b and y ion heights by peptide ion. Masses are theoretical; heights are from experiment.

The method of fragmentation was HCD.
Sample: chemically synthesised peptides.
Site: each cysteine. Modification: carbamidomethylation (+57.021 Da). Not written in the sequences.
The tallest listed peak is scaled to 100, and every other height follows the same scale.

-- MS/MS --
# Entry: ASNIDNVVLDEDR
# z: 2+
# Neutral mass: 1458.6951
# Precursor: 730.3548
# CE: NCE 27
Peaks
(159.076,3) (b2)
(175.119,6) (y1)
(273.119,31) (b3)
(290.146,7) (y2)
(386.203,13) (b4)
(419.188,12) (y3)
(501.230,7) (b5)
(534.215,28) (y4)
(615.273,5) (b6)
(647.299,54) (y5)
(651.320,4) (y11²⁺)
(694.836,2) (y12²⁺)
(714.342,17) (b7)
(746.368,100) (y6)
(813.410,5) (b8)
(845.436,24) (y7)
(926.494,2) (b9)
(959.479,33) (y8)
(1074.506,94) (y9)
(1187.590,16) (y10)
(1301.633,2) (y11)

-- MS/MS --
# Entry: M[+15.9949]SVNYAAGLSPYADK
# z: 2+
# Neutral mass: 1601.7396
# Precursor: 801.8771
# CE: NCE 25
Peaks
(147.113,5) (y1)
(235.075,55) (b2)
(262.140,10) (y2)
(333.177,13) (y3)
(334.143,60) (b3)
(448.186,26) (b4)
(496.240,3) (y4)
(593.293,62) (y5)
(611.249,42) (b5)
(635.309,2) (y12²⁺)
(680.325,67) (y6)
(682.286,14) (b6)
(684.843,3) (y13²⁺)
(753.324,12) (b7)
(810.345,5) (b8)
(850.430,90) (y8)
(921.468,90) (y9)
(923.429,12) (b9)
(992.505,100) (y10)
(1010.461,10) (b10)
(1155.568,47) (y11)
(1269.611,90) (y12)
(1341.614,2) (b13)
(1368.679,19) (y13)
(1455.711,5) (y14)

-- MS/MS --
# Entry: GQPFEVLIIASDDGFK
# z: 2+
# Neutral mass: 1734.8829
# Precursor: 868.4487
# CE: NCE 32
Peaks
(147.113,11) (y1)
(186.087,42) (b2)
(283.140,9) (b3)
(294.181,6) (y2)
(351.203,33) (y3)
(466.230,27) (y4)
(581.257,16) (y5)
(658.320,6) (b6)
(668.289,53) (y6)
(739.326,79) (y7)
(771.404,7) (b7)
(775.909,9) (y14²⁺)
(852.410,100) (y8)
(965.494,92) (y9)
(1078.578,84) (y10)
(1177.646,41) (y11)
(1306.689,38) (y12)
(1453.757,12) (y13)
(1550.810,31) (y14)

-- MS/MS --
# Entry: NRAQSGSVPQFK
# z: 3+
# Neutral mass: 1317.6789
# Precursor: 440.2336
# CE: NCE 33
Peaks
(147.113,6) (y1)
(235.627,2) (b4²⁺)
(260.150,19) (y4²⁺)
(271.151,9) (b2)
(279.143,2) (b5²⁺)
(294.181,26) (y2)
(342.188,8) (b3)
(351.170,2) (b7²⁺)
(422.240,6) (y3)
(470.247,20) (b4)
(519.293,100) (y4)
(557.279,6) (b5)
(614.300,13) (b6)
(618.361,6) (y5)
(701.333,31) (b7)
(705.393,6) (y6)
(762.414,5) (y7)
(800.401,3) (b8)
(849.446,4) (y8)

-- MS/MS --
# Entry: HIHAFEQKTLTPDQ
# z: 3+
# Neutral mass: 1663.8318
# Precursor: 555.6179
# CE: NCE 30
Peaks
(147.076,100) (y1)
(194.608,2) (b3²⁺)
(251.150,46) (b2)
(262.103,27) (y2)
(303.661,10) (b5²⁺)
(359.156,81) (y3)
(368.182,14) (b6²⁺)
(388.209,10) (b3)
(432.212,8) (b7²⁺)
(459.246,22) (b4)
(460.204,13) (y4)
(496.259,7) (b8²⁺)
(546.783,25) (b9²⁺)
(603.325,16) (b10²⁺)
(606.315,11) (b5)
(653.849,56) (b11²⁺)
(702.375,6) (b12²⁺)
(735.357,14) (b6)
(759.889,31) (b13²⁺)
(802.430,5) (y7)
(863.416,21) (b7)
(991.511,5) (b8)
(1092.558,3) (b9)

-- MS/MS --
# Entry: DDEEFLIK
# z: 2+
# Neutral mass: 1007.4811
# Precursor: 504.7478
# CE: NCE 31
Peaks
(147.113,100) (y1)
(231.061,86) (b2)
(260.197,66) (y2)
(360.104,21) (b3)
(373.281,34) (y3)
(447.234,5) (y7²⁺)
(489.146,12) (b4)
(520.349,50) (y4)
(636.215,9) (b5)
(649.392,71) (y5)
(749.299,4) (b6)
(778.435,91) (y6)
(893.461,10) (y7)

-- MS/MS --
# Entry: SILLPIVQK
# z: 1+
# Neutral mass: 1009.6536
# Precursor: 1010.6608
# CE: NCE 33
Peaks
(147.113,4) (y1)
(201.123,25) (b2)
(275.171,13) (y2)
(314.207,60) (b3)
(374.240,22) (y3)
(427.292,13) (b4)
(487.324,2) (y4)
(524.344,11) (b5)
(584.377,100) (y5)
(637.428,5) (b6)
(697.461,11) (y6)
(736.497,4) (b7)
(810.545,5) (y7)

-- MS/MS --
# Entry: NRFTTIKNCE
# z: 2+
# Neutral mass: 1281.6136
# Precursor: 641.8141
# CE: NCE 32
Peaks
(271.151,9) (b2)
(308.091,47) (y2)
(422.134,19) (y3)
(488.272,40) (b8²⁺)
(519.267,8) (b4)
(550.229,29) (y4)
(568.287,19) (b9²⁺)
(620.315,27) (b5)
(733.399,71) (b6)
(861.494,100) (b7)
(975.537,29) (b8)

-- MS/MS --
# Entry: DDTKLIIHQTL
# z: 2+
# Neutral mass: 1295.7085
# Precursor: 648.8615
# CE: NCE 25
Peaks
(132.102,5) (y1)
(231.061,7) (b2)
(233.150,13) (y2)
(332.109,7) (b3)
(361.208,19) (y3)
(460.204,8) (b4)
(468.761,10) (b8²⁺)
(483.311,10) (y8²⁺)
(498.267,51) (y4)
(532.790,100) (b9²⁺)
(533.835,87) (y9²⁺)
(573.288,23) (b5)
(583.314,76) (b10²⁺)
(591.348,13) (y10²⁺)
(611.351,35) (y5)
(686.372,33) (b6)
(724.435,26) (y6)
(799.456,33) (b7)
(837.519,31) (y7)
(936.515,43) (b8)
(965.614,6) (y8)
(1064.573,13) (b9)
(1066.662,2) (y9)

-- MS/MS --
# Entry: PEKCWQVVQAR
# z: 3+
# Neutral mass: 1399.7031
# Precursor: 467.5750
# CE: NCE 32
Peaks
(175.119,17) (y1)
(227.103,10) (b2)
(237.145,4) (y4²⁺)
(246.156,11) (y2)
(351.157,7) (b5²⁺)
(355.198,6) (b3)
(374.215,48) (y3)
(415.187,5) (b6²⁺)
(464.721,5) (b7²⁺)
(473.283,100) (y4)
(515.228,7) (b4)
(572.352,76) (y5)
(587.811,8) (y9²⁺)
(652.332,6) (y10²⁺)
(700.410,18) (y6)
(829.366,5) (b6)
(886.489,9) (y7)
(928.435,2) (b7)
(1046.520,9) (y8)

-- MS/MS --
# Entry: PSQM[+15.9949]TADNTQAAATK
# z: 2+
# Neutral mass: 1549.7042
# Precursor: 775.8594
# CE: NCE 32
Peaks
(147.113,47) (y1)
(185.092,23) (b2)
(248.160,69) (y2)
(313.151,47) (b3)
(319.198,56) (y3)
(390.235,43) (y4)
(460.186,25) (b4)
(461.272,48) (y5)
(589.330,29) (y6)
(747.298,22) (b7)
(804.421,48) (y8)
(919.448,100) (y9)
(990.485,63) (y10)
(1091.533,84) (y11)
(1238.568,38) (y12)

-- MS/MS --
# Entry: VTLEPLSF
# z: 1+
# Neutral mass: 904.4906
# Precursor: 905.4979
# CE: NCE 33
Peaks
(166.086,3) (y1)
(201.123,15) (b2)
(253.118,25) (y2)
(314.207,4) (b3)
(366.202,8) (y3)
(443.250,15) (b4)
(463.255,100) (y4)
(540.303,5) (b5)
(592.298,5) (y5)
(653.387,3) (b6)
(740.419,3) (b7)

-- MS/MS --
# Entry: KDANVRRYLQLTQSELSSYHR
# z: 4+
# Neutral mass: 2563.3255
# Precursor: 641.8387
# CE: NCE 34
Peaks
(156.593,3) (y2²⁺)
(175.119,49) (y1)
(238.124,4) (y3²⁺)
(244.129,3) (b2)
(281.640,5) (y4²⁺)
(312.178,14) (y2)
(325.156,15) (y5²⁺)
(381.698,4) (y6²⁺)
(475.241,16) (y3)
(486.944,8) (b12³⁺)
(528.278,3) (b5)
(529.630,5) (b13³⁺)
(558.641,4) (b14³⁺)
(558.817,3) (b9²⁺)
(562.273,41) (y4)
(601.655,4) (b15³⁺)
(622.847,5) (b10²⁺)
(649.305,100) (y5)
(679.389,4) (b11²⁺)
(729.912,16) (b12²⁺)
(762.389,32) (y6)
(774.409,4) (y19³⁺)
(793.942,23) (b13²⁺)
(837.458,19) (b14²⁺)
(891.432,8) (y7)
(901.979,72) (b15²⁺)
(958.521,5) (b16²⁺)
(978.464,8) (y8)

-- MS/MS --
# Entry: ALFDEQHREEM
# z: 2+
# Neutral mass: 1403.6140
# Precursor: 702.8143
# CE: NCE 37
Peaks
(150.058,21) (y1)
(185.128,56) (b2)
(447.224,13) (b4)
(564.245,60) (y4)
(610.754,16) (y9²⁺)
(701.304,84) (y5)
(829.362,64) (y6)
(958.405,88) (y7)
(1073.432,100) (y8)
(1220.500,83) (y9)